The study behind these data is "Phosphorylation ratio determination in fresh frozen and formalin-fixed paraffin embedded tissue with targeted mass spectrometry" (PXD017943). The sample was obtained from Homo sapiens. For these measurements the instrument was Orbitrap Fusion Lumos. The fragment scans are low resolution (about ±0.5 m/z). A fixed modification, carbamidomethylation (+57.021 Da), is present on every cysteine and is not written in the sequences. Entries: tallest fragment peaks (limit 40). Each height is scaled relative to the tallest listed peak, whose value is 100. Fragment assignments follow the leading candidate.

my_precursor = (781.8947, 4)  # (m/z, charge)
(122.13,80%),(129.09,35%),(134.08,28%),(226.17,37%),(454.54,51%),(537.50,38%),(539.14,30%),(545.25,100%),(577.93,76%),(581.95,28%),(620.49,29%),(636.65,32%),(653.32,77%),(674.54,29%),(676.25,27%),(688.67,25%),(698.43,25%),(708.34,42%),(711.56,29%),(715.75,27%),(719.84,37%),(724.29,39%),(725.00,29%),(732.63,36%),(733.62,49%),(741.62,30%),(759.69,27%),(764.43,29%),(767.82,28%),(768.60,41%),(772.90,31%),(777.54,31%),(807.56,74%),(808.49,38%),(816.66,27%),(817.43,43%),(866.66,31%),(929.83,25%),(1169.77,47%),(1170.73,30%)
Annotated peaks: -
Peptide call: none found